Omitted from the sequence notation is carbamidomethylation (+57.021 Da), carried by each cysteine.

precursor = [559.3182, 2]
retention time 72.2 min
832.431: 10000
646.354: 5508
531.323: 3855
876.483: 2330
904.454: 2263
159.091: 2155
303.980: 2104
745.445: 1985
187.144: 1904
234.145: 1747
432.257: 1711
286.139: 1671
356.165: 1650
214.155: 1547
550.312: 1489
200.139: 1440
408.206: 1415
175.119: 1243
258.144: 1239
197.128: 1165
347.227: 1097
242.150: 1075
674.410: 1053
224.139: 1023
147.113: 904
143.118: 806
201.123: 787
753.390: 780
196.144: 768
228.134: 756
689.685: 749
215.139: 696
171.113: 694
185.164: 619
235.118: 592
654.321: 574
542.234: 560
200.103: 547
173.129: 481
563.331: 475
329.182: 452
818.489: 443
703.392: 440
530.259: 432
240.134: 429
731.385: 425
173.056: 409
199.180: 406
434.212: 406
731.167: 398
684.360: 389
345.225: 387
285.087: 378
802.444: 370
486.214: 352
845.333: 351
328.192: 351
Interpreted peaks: 147.113 y1 | 234.145 y2 | 347.227 y3 | 674.410 y6 | 745.445 y7 | 876.483 y8 | 242.150 b2 | 224.139 b2-H2O | 356.165 b3-NH3 | 542.234 b5-NH3 | 654.321 b6-H2O | 753.390 b7-H2O | 214.155 a2 | 550.312 precursor-H2O++
Assignment: QLMADLVISK
Assignment confidence: firm, 99%
Next best: none
Molecular formula: C49H88N12O15S; Calculated mass: 1116.6213 Da; Intensity explained: 25%; Backbone bonds with an ion: 6 of 9; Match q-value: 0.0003; Protein: Synapsin III (SYN3, A0A3Q1M8V8); Residues: 442-451; Species: Bos taurus; Neutral mass: 1116.622 Da; Residues the ladder does not order: Q1-L2, D5-V7

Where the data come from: Sample source (organism): Bos taurus. Conditions of this sample: material: hypothalamic arcuate nucleus. The proteins had been digested by trypsin. Recorded with HCD fragmentation (instrument: Q Exactive HF).